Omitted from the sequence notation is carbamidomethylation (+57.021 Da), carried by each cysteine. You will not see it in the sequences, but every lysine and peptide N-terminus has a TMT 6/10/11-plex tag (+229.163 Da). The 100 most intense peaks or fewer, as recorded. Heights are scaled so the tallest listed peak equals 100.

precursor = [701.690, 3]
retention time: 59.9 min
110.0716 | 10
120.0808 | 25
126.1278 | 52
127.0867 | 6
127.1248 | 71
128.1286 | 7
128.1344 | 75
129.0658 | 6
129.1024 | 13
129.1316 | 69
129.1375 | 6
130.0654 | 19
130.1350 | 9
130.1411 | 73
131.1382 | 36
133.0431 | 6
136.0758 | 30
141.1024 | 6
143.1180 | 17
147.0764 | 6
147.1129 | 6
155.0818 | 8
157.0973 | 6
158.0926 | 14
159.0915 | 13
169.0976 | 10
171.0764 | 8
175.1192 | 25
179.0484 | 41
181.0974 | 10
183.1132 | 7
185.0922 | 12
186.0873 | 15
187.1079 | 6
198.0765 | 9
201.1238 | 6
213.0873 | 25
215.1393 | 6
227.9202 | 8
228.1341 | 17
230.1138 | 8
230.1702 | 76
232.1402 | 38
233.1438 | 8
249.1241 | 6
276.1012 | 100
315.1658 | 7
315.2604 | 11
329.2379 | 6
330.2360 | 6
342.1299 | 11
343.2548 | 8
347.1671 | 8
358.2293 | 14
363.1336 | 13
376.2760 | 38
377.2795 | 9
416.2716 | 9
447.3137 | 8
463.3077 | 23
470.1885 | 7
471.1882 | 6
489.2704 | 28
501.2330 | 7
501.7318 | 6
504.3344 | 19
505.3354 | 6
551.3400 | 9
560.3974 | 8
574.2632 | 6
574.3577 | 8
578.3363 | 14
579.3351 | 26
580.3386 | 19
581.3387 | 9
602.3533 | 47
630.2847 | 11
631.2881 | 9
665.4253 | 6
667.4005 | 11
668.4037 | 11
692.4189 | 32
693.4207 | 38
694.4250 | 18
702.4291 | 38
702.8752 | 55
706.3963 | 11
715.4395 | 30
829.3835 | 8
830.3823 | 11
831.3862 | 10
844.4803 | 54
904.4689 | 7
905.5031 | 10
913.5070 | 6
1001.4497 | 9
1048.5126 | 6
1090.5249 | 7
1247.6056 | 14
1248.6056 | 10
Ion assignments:
  175.1192 y(1) +R
  232.1402 y(2) +G
  347.1671 y(3) +N[Deamidated]
  630.2847 y(6) +GPE
  829.3835 y(8) +AQ
  329.2379 b(1) +V
  416.2716 b(2) +S
  579.3351 b(3) +Y
  692.4189 b(4) +I
  158.0926 y(1)-NH3
  551.3400 a(3)
  136.0758 Imm-Y
  230.1702 cleaved tag
  126.1278 reporter ion
  127.1248 reporter ion
  128.1286 reporter ion
  128.1344 reporter ion
  129.1316 reporter ion
  129.1375 reporter ion
  130.1350 reporter ion
  130.1411 reporter ion
  131.1382 reporter ion
  233.1438 y(2) iso1
  580.3386 b(3) iso1
  581.3387 b(3) iso2
  631.2881 y(6) iso1
Interpretation: VSYIPDEQIAQGPEN[Deamidated]GR, 99%
Modifications: deamidation on N15 | Calculated mass: 2102.0483 Da | Explained intensity: 40% | Backbone bonds with an ion: 9 of 16 | Species: Homo sapiens | Order taken from the database: P5-I9, A10-Q11, G12-E14

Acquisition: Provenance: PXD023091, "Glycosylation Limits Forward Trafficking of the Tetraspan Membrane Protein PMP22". The sample derives from Homo sapiens. Sample conditions: strain: HEK293; material: cell lysate; treatment: anti-myc co-immunoprecipitation (PMP22 bait); extract: anti-myc immunoprecipitate; method: TMT 6-plex, MudPIT LC-MS/MS. For digestion, trypsin was used. Fragmentation mode: HCD.